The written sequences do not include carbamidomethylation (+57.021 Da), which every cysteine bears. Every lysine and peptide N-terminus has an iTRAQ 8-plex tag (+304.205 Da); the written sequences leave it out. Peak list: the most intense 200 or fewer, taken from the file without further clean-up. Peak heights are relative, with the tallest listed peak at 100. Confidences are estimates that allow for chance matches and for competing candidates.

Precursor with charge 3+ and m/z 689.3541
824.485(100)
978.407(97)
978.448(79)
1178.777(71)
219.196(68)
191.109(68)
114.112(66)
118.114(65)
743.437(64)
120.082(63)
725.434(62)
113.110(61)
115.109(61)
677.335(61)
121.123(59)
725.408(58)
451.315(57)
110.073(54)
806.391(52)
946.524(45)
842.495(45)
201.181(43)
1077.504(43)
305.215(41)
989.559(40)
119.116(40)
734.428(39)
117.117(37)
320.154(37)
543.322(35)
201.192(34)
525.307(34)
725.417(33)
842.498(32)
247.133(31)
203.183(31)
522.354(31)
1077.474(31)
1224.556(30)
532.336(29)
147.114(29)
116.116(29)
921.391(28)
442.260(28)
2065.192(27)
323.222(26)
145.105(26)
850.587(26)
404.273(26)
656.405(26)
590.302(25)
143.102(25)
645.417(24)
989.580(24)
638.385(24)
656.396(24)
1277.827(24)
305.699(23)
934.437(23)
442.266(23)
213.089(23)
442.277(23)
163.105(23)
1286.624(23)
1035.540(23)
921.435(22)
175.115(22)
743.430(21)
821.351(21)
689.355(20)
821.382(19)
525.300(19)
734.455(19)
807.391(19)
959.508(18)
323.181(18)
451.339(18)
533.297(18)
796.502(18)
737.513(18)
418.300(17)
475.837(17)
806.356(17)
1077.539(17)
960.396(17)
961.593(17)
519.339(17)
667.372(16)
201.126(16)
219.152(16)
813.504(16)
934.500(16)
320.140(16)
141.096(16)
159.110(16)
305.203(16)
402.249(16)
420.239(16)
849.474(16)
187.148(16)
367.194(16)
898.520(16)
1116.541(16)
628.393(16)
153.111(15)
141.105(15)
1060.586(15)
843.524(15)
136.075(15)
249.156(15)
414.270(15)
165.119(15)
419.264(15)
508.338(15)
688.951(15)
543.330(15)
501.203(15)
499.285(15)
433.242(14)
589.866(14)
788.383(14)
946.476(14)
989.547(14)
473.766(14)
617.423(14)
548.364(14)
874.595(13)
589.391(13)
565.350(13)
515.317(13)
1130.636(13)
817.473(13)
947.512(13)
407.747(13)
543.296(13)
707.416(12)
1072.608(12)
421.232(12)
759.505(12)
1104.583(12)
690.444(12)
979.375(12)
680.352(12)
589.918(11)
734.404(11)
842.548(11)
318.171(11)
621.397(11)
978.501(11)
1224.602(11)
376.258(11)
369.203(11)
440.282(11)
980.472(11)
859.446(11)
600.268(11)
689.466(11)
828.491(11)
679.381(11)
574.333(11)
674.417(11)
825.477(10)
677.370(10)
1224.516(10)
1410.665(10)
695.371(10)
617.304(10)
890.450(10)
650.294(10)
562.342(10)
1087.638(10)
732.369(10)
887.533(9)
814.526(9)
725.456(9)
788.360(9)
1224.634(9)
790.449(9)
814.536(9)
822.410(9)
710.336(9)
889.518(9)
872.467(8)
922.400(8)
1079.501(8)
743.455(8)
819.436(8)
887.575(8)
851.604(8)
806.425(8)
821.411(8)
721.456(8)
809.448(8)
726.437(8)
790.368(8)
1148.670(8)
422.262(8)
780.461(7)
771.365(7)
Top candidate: HTISVFVGDESGMINR
P(correct): 99%
Runners-up: none in contention
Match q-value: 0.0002; Neutral mass: 2065.040 Da
Marked peaks: 402.249 y3 | 533.297 y4 | 590.302 y5 | 677.335 y6 | 806.391 y7 | 978.448 y9 | 1077.504 y10 | 1224.556 y11 | 1410.665 y13 | 442.277 b1 | 543.322 b2 | 656.405 b3 | 743.437 b4 | 842.498 b5 | 989.580 b6 | 695.371 b10 2+ | 946.476 b15 2+ | 788.383 y7-H2O | 525.307 b2-H2O | 638.385 b3-H2O | 725.417 b4-H2O | 824.485 b5-H2O | 414.270 a1 | 515.317 a2 | 110.073 imm(H) | 305.215 cleaved tag | 113.110 tag reporter | 114.112 tag reporter | 115.109 tag reporter | 116.116 tag reporter | 117.117 tag reporter | 118.114 tag reporter | 119.116 tag reporter | 807.391 y7 M+1

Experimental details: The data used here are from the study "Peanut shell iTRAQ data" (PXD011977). The sample analysed here came from Arachis hypogaea. Sample details: run type: fraction series; material: shell; extract: high-pH reversed-phase peptide fraction; itraq channels: mixed treatment conditions. Proteins were digested with trypsin. The spectra were recorded on TripleTOF 5600.